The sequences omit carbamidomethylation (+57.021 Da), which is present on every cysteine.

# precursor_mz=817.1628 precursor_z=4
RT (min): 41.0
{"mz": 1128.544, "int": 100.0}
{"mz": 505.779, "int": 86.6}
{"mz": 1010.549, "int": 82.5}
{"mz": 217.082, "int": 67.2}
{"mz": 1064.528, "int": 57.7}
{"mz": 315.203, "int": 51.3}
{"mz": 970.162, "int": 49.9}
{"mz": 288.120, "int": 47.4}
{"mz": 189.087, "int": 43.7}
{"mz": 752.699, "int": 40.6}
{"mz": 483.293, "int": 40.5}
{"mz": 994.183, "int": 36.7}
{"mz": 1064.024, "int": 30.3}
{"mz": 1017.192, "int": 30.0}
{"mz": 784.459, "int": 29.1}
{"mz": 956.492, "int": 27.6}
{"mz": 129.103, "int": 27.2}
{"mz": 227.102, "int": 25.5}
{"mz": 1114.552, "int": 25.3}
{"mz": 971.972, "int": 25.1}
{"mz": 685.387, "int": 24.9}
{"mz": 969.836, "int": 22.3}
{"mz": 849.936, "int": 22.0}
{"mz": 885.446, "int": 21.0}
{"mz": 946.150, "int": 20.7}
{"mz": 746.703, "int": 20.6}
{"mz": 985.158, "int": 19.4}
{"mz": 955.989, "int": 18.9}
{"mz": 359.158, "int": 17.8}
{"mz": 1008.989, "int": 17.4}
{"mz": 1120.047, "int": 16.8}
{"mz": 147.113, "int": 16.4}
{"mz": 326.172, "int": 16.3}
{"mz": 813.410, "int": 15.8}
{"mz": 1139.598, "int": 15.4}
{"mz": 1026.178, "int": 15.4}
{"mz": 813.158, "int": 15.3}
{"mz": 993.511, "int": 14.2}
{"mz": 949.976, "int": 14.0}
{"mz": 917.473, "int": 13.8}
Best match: SEAAASATPAREESRASTPAGKEPEVTTPAPAK
Confidence in the match: high, 90%
Runners-up: nothing close
PTMs: none | Precursor mass error: -0.0 ppm | Intensity explained: 76% | Bond coverage: 11 of 32 | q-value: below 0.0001 | Protein's organism: Trichoplusia ni | Residues whose order the peaks leave open: S1-E2, S6-K22, P24-E25, P29-A30, P31-A32
Assigned peaks: 129.103 -> y1-18 | 147.113 -> y1 | 189.087 -> a2 | 217.082 -> b2 | 227.102 -> int EP | 288.120 -> b3 | 315.203 -> y3 | 326.172 -> int PEV | 359.158 -> b4 | 483.293 -> y5 | 505.779 -> y10(2+) | 685.387 -> y7 | 752.699 -> b23(3+) | 784.459 -> y8 | 946.150 -> y28(3+) | 969.836 -> y29(3+) | 970.162 -> y29(3+) 13C | 993.511 -> y30(3+) | 1010.549 -> y10 | 1017.192 -> y31(3+) | 1064.024 -> b22(2+) | 1064.528 -> b22(2+) 13C | 1120.047 -> b23-17(2+) | 1128.544 -> b23(2+) | 1139.598 -> y11

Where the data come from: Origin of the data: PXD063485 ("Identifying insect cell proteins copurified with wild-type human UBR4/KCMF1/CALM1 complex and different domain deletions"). The sample under study is from Trichoplusia ni. The sample: strain: High Five cells; material: purified recombinant human UBR4/KCMF1/CALM1 complex with copurified insect proteins; extract: HisTrap affinity and size-exclusion purification. Digested with trypsin. Tandem mass spectra were obtained on Orbitrap Exploris 480 by means of HCD fragmentation.